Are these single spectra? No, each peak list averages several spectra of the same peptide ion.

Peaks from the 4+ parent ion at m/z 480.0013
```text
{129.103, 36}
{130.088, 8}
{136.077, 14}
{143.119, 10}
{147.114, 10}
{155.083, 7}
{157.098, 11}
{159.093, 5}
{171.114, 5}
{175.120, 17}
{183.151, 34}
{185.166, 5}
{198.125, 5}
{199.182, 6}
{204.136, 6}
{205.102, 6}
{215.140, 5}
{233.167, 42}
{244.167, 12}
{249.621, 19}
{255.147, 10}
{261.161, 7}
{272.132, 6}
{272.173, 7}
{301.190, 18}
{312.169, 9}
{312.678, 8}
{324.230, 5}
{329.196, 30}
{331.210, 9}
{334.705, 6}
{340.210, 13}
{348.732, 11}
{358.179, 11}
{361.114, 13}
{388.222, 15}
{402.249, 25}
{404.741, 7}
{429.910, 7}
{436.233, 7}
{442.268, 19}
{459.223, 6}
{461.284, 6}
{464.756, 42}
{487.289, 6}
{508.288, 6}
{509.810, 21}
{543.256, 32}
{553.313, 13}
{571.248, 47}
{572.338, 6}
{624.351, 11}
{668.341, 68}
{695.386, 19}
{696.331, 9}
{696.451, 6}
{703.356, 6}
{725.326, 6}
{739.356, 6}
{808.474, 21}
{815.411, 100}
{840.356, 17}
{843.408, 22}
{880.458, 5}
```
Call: C(cam)CRPIPGDPIIAHVSPGK [confident]
Modified residues: carbamidomethylation on C1; Chemical formula: C83H137N25O23S2; Calculated monoisotopic mass: 1915.9761 Da; Intensity explained: 21%; Species: Escherichia coli
Ion assignments: y1-H2O 129.103 | y8 808.474 | y10 2+ 509.810 | y7 695.386 | y3 301.190 | y4 388.222 | y10 3+ 340.210 | y6 624.351 | y1 147.114 | y6 2+ 312.678 | y1-NH3 130.088 | y8 2+ 404.741 | y13 3+ 429.910 | y9 2+ 461.284 | y5 487.289 | y2 204.136

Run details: The sample was sourced from Escherichia coli. Fragmentation method: HCD.